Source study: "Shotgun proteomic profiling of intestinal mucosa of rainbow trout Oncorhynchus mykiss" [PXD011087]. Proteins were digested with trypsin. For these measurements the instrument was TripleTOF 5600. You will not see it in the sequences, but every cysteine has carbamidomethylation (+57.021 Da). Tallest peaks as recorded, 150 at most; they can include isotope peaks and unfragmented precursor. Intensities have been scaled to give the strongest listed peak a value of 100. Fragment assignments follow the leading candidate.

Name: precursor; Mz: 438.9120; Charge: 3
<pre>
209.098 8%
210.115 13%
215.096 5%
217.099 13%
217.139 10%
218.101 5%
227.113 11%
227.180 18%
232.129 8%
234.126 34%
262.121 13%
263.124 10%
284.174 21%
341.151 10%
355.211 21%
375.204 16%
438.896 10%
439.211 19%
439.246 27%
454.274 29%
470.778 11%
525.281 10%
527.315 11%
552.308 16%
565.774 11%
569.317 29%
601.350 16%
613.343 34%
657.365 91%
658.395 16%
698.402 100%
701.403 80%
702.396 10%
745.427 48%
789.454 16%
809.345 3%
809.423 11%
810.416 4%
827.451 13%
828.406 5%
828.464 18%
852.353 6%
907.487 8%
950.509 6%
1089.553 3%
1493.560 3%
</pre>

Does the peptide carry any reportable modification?
Nope.

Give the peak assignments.
a2 (234.126); b2 (262.121); y2 (284.174); y3 (355.211); b3 (375.204); y4 (454.274); y9++ (527.315); y5 (601.350); y6 (698.402); y7-NH3 (810.416); y7 (827.451)

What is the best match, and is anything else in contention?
{"NFLIEPFVAHK": 0.99}

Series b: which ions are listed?
b2 and b3.